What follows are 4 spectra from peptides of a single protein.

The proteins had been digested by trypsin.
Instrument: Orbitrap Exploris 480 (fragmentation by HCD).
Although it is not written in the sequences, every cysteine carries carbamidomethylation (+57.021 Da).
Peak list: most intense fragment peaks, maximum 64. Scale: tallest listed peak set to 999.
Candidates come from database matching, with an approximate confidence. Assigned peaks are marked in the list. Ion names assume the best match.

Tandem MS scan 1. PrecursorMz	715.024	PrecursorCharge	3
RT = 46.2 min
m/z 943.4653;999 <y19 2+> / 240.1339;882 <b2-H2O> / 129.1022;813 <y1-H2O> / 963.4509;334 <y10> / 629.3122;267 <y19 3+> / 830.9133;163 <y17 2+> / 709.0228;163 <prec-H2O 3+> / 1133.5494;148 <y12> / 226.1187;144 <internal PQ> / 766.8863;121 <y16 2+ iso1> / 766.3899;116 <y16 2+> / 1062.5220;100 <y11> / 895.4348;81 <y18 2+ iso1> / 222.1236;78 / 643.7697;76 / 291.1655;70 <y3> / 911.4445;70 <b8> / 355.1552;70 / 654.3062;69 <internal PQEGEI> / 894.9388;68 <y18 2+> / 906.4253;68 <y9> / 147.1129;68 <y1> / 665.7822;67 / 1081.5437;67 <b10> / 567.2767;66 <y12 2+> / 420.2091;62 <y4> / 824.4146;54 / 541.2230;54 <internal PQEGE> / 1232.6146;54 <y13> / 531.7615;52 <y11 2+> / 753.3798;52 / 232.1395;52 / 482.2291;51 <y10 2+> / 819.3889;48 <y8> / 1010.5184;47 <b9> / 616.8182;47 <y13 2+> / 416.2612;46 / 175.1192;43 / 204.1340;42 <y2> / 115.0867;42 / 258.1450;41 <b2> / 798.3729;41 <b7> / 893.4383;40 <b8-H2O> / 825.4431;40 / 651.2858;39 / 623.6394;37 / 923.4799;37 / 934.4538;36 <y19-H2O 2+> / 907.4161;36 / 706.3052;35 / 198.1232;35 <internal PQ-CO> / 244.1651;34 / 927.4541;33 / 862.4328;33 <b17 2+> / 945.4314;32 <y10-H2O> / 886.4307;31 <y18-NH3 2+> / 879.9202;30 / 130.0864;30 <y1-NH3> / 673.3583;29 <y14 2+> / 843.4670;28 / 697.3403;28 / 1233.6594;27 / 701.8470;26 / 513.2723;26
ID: EKPQEGEIVAVGSGARDESGK
Probability correct: 99%

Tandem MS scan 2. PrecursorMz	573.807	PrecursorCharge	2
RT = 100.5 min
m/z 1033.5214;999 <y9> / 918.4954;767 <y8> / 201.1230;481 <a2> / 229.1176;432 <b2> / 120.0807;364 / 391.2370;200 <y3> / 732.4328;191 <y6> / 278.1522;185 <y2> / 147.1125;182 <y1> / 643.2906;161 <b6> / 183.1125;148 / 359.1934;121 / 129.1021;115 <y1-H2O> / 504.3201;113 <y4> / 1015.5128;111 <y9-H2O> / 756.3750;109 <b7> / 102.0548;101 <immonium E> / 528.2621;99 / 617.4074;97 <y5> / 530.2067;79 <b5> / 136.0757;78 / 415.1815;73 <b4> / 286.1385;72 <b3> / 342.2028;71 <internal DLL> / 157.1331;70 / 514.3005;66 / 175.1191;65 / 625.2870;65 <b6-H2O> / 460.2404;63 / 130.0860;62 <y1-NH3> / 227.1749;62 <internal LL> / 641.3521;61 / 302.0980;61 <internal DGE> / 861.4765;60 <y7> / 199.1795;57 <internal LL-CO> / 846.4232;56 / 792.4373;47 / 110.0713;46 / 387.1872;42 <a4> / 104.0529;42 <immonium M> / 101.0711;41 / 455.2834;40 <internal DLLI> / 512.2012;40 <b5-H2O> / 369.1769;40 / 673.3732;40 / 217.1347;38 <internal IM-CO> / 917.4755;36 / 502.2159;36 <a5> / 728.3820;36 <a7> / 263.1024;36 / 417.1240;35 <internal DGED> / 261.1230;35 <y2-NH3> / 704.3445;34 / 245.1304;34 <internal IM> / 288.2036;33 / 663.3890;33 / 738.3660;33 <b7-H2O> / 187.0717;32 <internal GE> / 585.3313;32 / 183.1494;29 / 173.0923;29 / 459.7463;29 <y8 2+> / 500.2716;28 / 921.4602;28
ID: IDGEDLLIMK
Probability correct: 99%

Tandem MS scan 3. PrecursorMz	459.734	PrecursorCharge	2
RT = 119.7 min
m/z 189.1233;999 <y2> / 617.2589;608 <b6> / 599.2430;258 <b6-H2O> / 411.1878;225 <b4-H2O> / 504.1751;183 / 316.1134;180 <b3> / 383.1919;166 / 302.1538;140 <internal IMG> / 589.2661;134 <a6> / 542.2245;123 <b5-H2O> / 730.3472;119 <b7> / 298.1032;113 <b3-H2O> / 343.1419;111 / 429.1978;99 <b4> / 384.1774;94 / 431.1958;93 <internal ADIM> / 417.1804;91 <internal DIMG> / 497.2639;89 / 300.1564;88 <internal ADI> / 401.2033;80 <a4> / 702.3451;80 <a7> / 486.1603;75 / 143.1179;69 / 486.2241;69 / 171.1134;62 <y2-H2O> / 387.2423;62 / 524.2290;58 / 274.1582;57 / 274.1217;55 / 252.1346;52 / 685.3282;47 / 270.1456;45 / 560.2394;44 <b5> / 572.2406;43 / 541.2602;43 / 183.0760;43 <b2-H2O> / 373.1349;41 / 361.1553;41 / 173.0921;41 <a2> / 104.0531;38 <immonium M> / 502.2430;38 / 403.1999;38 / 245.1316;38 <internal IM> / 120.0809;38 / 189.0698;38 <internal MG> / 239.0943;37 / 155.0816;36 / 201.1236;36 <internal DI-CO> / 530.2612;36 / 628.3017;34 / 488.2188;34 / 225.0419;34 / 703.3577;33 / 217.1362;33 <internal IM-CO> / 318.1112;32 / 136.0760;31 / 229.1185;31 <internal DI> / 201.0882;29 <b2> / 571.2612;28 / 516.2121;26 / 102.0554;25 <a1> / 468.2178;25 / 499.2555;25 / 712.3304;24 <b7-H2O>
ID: EADIMGIIG
Probability correct: 99%

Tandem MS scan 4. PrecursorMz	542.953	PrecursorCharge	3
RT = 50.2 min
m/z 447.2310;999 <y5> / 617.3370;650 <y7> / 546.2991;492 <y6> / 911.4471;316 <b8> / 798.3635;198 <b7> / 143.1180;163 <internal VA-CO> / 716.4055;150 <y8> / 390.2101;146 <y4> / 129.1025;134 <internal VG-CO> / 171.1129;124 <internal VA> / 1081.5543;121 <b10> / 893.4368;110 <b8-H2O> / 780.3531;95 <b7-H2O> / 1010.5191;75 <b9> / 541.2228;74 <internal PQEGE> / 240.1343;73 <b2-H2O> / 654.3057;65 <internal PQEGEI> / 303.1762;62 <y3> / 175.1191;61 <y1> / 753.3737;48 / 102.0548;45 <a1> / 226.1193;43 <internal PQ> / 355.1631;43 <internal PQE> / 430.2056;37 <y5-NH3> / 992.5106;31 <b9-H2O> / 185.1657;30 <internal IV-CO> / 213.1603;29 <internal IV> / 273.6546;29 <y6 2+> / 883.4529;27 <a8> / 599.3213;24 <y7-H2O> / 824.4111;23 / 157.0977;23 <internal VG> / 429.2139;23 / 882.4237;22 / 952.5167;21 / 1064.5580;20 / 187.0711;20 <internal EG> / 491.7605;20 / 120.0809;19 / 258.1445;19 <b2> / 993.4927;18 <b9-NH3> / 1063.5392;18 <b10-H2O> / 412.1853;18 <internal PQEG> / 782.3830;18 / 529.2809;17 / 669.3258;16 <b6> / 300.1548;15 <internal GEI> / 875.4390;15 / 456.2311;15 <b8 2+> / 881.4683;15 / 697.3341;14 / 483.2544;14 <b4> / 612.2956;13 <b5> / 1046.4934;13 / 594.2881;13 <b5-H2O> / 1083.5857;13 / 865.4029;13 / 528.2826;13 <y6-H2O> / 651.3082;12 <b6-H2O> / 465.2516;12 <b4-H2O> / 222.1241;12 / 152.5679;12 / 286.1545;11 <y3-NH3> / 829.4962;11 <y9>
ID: EKPQEGEIVAVGSGAR
Probability correct: 99%

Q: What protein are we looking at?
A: Co-chaperonin GroES (groES, B5ZRD7, Rhizobium leguminosarum).

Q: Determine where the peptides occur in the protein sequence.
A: EKPQEGEIVAVGSGAR (36-51), EKPQEGEIVAVGSGARDESGK (36-56), IDGEDLLIMK (80-89), EADIMGIIG (90-98).

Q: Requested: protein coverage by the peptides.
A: covered=40; length=98 residues; coverage=41%